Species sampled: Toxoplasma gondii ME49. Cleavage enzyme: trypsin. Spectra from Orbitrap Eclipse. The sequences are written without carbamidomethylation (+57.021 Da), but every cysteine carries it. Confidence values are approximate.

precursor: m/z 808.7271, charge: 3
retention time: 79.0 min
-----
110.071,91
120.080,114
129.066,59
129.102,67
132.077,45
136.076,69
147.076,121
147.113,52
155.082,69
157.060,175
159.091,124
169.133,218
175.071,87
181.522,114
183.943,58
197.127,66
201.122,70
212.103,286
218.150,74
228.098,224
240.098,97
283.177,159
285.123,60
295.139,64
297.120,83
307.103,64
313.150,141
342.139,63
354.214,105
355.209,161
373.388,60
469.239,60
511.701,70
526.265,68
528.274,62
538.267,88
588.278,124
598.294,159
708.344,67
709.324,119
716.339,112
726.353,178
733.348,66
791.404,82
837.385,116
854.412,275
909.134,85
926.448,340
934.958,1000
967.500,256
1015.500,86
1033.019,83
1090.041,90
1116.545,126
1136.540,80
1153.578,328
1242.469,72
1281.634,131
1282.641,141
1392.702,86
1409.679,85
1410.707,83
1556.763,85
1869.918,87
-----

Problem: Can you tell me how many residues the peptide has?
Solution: Residues: 22.

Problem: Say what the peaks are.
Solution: 147.11 (y1 +K), 218.15 (y2 +A), 355.21 (y3 +H), 598.29 (y5 +NE), 726.35 (y6 +Q), 854.41 (y7 +Q), 967.50 (y8 +L), 1153.58 (y9 +W), 1281.63 (y10 +Q), 1556.76 (y12 +FQ), 934.96 (y15^2 +PNT), 1033.02 (y17^2 +PV), 1090.04 (y19^2 +GG), 175.07 (b2 +SS), 129.10 (y1-18), 201.12 (y2-17), 708.34 (y6-18), 709.32 (y6-17), 837.39 (y7-17), 1136.54 (y9-17), 926.45 (y15-17^2), 1116.55 (y20-18^2), 157.06 (b2-18), 228.10 (b3-18), 285.12 (b4-18), 342.14 (b5-18), 538.27 (b7-18), 147.08 (a2), 129.07 (internal AG), 155.08 (internal GP), 169.13 (internal PV-28), 197.13 (internal PV), 212.10 (internal PN), 295.14 (internal PNT-18), 313.15 (internal PNT), 588.28 (internal PNTFQ), 716.34 (internal PNTFQQ), 110.07 (imm(H)), 120.08 (imm(F)), 159.09 (imm(W)), 1282.64 (y10 isotope)

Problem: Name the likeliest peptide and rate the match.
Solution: SSAGGPVPNTFQQWLQQNEHAK
Probability correct: 99%

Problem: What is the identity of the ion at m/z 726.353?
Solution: The peak at m/z 726.353 comes from y6, that is, the last 6 residues (QNEHAK), charge 1+.